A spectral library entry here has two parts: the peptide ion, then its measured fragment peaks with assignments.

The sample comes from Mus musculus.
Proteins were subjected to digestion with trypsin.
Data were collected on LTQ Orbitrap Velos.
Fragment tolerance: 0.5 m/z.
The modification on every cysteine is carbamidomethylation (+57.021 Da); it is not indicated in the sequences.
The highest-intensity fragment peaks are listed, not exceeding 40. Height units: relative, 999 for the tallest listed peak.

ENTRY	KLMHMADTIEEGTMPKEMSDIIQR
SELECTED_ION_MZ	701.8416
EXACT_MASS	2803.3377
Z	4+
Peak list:
1257.41=146|1217.15=131|1216.21=116 (y10 or y21++)|1191.13=392|1170.26=147 (b10)|1120.35=157|1049.23=413|1042.36=185|
1041.23=187 (b9)|1023.38=123 (b9-H2O)|991.26=179 (y8)|948.26=340|928.15=150 (b8)|835.16=999|827.06=155 (b7)|771.16=177|
748.09=505|731.25=281 (y6)|644.11=124 (y5)|641.13=115 (b5)|633.16=524|586.00=154 (b10++)|569.17=502|551.23=153|
534.07=107|529.20=378 (y4)|513.12=108|511.13=138 (y4-H2O)|510.09=112 (b4)|470.18=128|456.17=130|438.15=164|
417.01=98 (y3 13C)|416.08=493 (y3)|380.82=115|373.01=99 (b3)|355.16=162|302.92=140 (y2)|283.97=194|213.18=161
END
Estimated confidence: confident

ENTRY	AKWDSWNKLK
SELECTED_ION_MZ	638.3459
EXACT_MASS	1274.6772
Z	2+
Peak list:
1147.36=193|1131.23=188|1130.31=398|1129.29=358 (b9)|1111.30=218 (b9-H2O)|1078.24=243|1077.35=731 (y8 13C)|1076.25=999 (y8)|
1063.10=219|1062.25=243|1016.25=187 (b8)|1008.33=223|1002.23=183|918.19=194|890.29=355 (y7)|856.32=180|
855.23=366|853.23=180|776.25=311|775.28=471 (y6)|773.13=293|769.28=254|768.29=491|767.25=273|
686.15=229|629.29=236 (parent-H2O++)|628.19=204|620.98=775|620.15=348|523.16=503|508.08=318|504.17=210|
502.06=392|500.93=649 (b4)|420.09=240|388.12=465 (y3)|386.13=230 (b3)|359.12=422|265.90=180|200.01=336 (b2)
END
Estimated confidence: confident

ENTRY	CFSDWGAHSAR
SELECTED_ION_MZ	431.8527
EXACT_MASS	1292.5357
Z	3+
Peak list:
649.49=39|598.38=33 (y6)|567.41=89 (y10++)|560.59=41|541.06=43|539.99=101|517.03=32|511.17=50 (b4 13C)|
510.21=250 (b4)|499.19=43|493.83=781 (y9++)|492.20=204 (b4-H2O)|486.04=62|484.90=57|475.26=33|470.27=48 (y4)|
450.35=73 (y8++)|422.88=173|422.07=96|420.98=41|420.22=314|419.02=47|415.25=92|414.25=264|
413.33=278|410.79=47|404.24=56|397.21=36|396.21=104|395.18=66 (b3)|392.83=999 (y7++)|384.10=78|
354.18=48|343.07=51|333.20=50 (y3)|308.07=124 (b2)|299.68=50 (y6++)|280.10=191 (a2)|263.03=53|175.07=47 (y1)
END
Estimated confidence: confident

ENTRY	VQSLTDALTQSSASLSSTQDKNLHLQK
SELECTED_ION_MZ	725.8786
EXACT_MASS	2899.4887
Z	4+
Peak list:
1037.39=161 (y19++)|1003.71=71|1002.67=130|987.70=110|986.80=123 (y18++)|978.63=55|977.76=59|959.27=122|
923.48=71|922.69=218 (y17++)|898.67=55|893.01=179|892.23=999 (y25+++)|886.74=120|885.99=163|880.32=96|
879.29=185 (y16++)|866.26=152|863.71=80|862.99=129 (y24+++)|836.65=77|835.71=178 (y15++)|826.01=89|825.17=127 (y23+++)|
823.67=67|822.77=171|800.76=84|799.92=83 (y14++)|791.75=66|785.59=65|756.61=54 (y13++)|717.01=176|
713.39=109|712.65=118|708.44=64|706.60=71|700.03=78 (y12++)|691.87=144 (y19+++)|650.43=54|228.16=66 (b2)
END
Estimated confidence: confident